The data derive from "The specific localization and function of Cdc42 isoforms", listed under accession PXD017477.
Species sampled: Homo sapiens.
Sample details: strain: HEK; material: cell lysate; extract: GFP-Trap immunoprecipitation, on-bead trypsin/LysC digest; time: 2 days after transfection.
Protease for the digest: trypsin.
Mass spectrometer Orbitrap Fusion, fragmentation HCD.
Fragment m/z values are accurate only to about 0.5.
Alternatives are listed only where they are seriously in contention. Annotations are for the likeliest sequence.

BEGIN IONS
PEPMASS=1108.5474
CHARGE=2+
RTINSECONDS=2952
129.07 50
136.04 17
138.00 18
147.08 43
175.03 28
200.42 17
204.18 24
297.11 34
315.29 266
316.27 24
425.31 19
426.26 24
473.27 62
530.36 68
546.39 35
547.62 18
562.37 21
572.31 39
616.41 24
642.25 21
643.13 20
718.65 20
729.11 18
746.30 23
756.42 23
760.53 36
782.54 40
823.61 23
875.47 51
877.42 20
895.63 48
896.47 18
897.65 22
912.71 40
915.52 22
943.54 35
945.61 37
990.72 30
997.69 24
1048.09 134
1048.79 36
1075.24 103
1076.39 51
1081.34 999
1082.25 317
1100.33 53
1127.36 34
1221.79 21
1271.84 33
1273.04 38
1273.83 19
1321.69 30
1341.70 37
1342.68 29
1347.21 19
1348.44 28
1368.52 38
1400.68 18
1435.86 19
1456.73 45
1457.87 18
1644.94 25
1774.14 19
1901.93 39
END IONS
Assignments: 147.08 is y1; 315.29 is y3; 530.36 is y5; 760.53 is y7; 875.47 is y8; 1321.69 is y12; 1644.94 is y15; 473.27 is b5; 572.31 is b6; 782.54 is b8; 895.63 is b9; 1341.70 is b13; 1456.73 is b14; 1901.93 is b18; 129.07 is y1-18; 425.31 is y4-18; 426.26 is y4-17; 896.47 is b9 13C; 1342.68 is b13 13C; 1457.87 is b14 13C
Leading candidate: GSRGDVPILTTEDDMVSQPAK - confident, 99%
Theoretical neutral mass: 2215.0791 Da | Intensity explained: 27% | Bonds covered: 9 of 20 | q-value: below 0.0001 | Protein: Metaxin-3 (MTX3, Q5HYI7) | Residues: 48-68 | Species: Homo sapiens | Precursor neutral mass: 2215.080 Da